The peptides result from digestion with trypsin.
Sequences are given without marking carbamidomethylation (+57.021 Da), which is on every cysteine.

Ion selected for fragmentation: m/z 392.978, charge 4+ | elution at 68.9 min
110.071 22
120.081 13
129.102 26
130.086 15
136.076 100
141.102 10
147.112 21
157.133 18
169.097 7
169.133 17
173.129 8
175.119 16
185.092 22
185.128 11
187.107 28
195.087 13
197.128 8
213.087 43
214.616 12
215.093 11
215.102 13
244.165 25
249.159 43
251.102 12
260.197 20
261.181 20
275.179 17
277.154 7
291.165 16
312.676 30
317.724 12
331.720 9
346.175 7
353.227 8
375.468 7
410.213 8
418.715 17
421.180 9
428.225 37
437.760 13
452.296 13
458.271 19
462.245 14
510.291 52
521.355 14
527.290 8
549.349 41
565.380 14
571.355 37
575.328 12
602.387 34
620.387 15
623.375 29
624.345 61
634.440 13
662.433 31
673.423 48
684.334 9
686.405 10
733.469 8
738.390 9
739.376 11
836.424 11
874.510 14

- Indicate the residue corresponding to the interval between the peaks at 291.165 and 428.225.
  Spacing 137.060 -> histidine (H), residue mass 137.059.

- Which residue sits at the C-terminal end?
  Lysine, written K.

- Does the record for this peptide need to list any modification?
  No modification to report.

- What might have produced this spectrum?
  APVRPVLPDPVHGSK
Chance of being right: 99%

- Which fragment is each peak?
  y1+ 147.112 | y3+ 291.165 | y4+ 428.225 | y4++ 214.616 | y5+ 527.290 | y6+ 624.345 | y6++ 312.676 | y7+ 739.376 | y8+ 836.424 | y8++ 418.715 | b2+ 169.097 | b6+ 620.387 | b7+ 733.469 | y1-H2O+ 129.102 | y1-NH3+ 130.086 | y4-H2O+ 410.213 | a2+ 141.102 | PVR internal 353.227 | VRPV internal 452.296 | PVRPV internal 549.349 | PVRPVL internal 662.433 | imm(H) 110.071